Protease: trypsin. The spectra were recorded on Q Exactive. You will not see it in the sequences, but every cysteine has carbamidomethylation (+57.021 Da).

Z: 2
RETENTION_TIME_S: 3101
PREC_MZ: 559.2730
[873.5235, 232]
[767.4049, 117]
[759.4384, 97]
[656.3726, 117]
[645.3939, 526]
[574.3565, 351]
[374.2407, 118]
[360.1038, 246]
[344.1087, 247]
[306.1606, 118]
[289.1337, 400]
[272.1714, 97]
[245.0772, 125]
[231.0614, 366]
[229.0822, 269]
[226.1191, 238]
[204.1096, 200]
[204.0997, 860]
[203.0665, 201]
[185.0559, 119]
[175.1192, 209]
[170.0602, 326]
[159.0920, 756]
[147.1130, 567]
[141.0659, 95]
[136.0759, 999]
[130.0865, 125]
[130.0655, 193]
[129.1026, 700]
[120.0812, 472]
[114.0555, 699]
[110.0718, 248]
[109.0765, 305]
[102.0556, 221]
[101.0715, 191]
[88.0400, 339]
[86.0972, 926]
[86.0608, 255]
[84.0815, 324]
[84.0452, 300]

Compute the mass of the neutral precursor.
From (m/z − 1.00728) × 2 we get 1116.531 Da.

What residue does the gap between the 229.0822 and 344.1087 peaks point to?
Subtraction gives 115.0265, which matches the residue mass of aspartate (D) (115.0269).

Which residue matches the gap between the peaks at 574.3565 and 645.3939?
Here the gap is 71.0374, a match for alanine (A) with its residue mass of 71.0371.

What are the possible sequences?
(+42.01)-ADDEASINIK (99%)

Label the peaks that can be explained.
84.05 (Imm-E-H2O), 84.08 (Imm-K-NH3), 86.06 (a1), 86.10 (Imm-L/I), 88.04 (Imm-D), 102.06 (Imm-E), 114.06 (b1), 129.10 (y1-H2O), 130.09 (y1-NH3), 147.11 (y1), 229.08 (b2), 344.11 (b3), 360.10 (int. DDE), 374.24 (y3), 574.36 (y5), 645.39 (y6)